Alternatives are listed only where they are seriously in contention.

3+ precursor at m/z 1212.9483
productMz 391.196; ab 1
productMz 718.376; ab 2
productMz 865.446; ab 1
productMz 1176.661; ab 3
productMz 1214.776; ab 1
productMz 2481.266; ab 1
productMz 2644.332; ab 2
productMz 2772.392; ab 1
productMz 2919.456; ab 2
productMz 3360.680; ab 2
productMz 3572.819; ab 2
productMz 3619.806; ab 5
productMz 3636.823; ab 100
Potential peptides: {"LYNLDVFQYELNNPM(ox)ALYGSVPVLLAHSFHR": "low"}
Fragment annotation: 391.196: b3, 718.376: b6, 865.446: b7, 1176.661: y10, 2481.266: y22, 2644.332: y23, 2772.392: y24, 2919.456: y25, 3360.680: y29, 3636.823: precursor

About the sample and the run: The biological material was derived from Mus musculus. The sample: treatment: proximity-dependent biotinylation of Lima1 interactors; extract: anti-biotin antibody enrichment of biotinylated peptides. Digestion enzyme: trypsin. Data were collected on timsTOF Pro. Multiply charged fragments may be listed at their singly charged m/z, since the data were charge-deconvoluted.